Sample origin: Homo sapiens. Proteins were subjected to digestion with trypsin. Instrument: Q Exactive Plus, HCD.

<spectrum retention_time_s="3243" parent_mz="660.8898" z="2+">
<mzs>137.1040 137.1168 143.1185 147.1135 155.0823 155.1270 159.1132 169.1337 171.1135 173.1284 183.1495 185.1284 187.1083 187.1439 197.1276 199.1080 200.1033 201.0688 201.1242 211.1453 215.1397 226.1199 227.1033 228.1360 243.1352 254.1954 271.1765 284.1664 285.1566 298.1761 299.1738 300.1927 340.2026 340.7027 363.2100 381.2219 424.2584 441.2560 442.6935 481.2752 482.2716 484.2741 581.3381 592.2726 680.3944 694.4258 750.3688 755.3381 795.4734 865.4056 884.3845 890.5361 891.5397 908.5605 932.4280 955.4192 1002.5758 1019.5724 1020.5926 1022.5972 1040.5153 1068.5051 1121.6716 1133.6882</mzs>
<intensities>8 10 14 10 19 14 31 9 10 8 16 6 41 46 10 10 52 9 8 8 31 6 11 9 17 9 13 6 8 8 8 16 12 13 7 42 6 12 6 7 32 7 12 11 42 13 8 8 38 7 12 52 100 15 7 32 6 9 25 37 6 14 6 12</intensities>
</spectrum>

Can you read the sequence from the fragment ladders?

Converting the precursor at m/z 660.8898 (2+) to neutral mass gives 1319.765 Da.

y series, reading in from the C-terminus, initial value water plus a proton (19.018):
y1 155.1270: +136.1092 = K(+8.01)
y2 284.1664: +129.0394 = E
y3 381.2219: +97.0555 = P
y4 482.2716: +101.0497 = T
y5 581.3381: +99.0665 = V
y6 694.4258: +113.0877 = L/I
y7 795.4734: +101.0476 = T
y8 908.5605: +113.0871 = L/I
y9 1022.5972: +114.0367 = N
y10 1121.6716: +99.0744 = V
Between the last y ion and the whole peptide (MH+): 199.10 = a gap that fits A + Q (order open)

b series read N-terminus first; origin at a proton (1.007):
b? 200.1033: +199.0960 = a gap that fits A + Q (order open)
b? 299.1738: +99.0705 = V

Sequence with mass gaps: <199.0960>VNLTLVTPEK(+8.01). L = Leu or Ile.

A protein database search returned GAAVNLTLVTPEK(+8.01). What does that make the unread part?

- GAA: calculated 199.096, observed 199.0960
Whole peptide: calculated 1319.754 Da, measured 1319.765.

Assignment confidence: fairly confident, 90%
What each peak is: 891.5397 (y8-NH3), 200.1033 (b3), 890.5361 (y8-H2O), 187.1439 (int LT-CO), 381.2219 (y3), 795.4734 (y7), 1022.5972 (y9), 482.2716 (y4), 215.1397 (int LT), 1020.5926 (b11-NH3), 908.5605 (y8), 143.1185 (int AV-CO), 155.1270 (y1), 694.4258 (y6), 271.1765 (a4), 581.3381 (y5), 227.1033 (int PE), 199.1080 (int TP), 171.1135 (int AV), 137.1168 (y1-H2O), 197.1276 (int LT-H2O), 228.1360 (int NL), 285.1566 (int AVN), 173.1284 (int VT-CO), 299.1738 (b4), 201.1242 (int VT), 298.1761 (int VTP), 363.2100 (y3-H2O), 1121.6716 (y10), 284.1664 (y2)